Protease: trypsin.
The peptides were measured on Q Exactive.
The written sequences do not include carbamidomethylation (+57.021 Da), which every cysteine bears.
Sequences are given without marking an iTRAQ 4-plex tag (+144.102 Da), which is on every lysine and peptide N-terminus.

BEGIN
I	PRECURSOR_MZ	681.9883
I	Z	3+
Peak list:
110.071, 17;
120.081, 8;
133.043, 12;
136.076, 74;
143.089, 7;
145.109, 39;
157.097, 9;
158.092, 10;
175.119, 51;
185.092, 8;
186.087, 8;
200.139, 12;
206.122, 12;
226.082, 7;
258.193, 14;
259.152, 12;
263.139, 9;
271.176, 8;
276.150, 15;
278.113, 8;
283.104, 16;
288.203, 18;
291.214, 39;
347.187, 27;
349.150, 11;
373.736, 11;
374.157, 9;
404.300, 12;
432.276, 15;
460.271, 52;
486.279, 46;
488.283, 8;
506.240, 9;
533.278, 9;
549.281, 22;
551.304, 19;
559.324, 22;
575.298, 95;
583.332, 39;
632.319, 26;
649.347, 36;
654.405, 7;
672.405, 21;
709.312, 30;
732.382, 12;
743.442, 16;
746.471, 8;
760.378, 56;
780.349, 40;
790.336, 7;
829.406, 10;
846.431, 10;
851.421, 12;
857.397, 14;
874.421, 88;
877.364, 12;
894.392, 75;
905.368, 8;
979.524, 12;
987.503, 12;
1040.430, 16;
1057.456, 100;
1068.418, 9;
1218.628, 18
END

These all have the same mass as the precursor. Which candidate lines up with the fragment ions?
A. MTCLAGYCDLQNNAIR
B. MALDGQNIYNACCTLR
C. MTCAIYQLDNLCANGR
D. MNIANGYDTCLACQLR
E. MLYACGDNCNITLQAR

B, i.e. MALDGQNIYNACCTLR. Ion types: b and y; matched: 3 for A, 15 for B, 2 for C, 3 for D and 2 for E.

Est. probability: 0.99
Ion assignments: 175.119 [y1] | 288.203 [y2] | 549.281 [y4] | 709.312 [y5] | 780.349 [y6] | 894.392 [y7] | 1057.456 [y8] | 276.150 [b1] | 347.187 [b2] | 460.271 [b3] | 575.298 [b4] | 632.319 [b5] | 760.378 [b6] | 874.421 [b7] | 987.503 [b8] | 158.092 [y1-NH3] | 271.176 [y2-NH3] | 877.364 [y7-NH3] | 1040.430 [y8-NH3] | 857.397 [b7-NH3] | 432.276 [a3] | 732.382 [a6] | 846.431 [a7] | 186.087 [internal-GQ] | 278.113 [internal-YN] | 349.150 [internal-YNA] | 133.043 [immonium C(cam)] | 136.076 [immonium Y] | 145.109 [tag ion]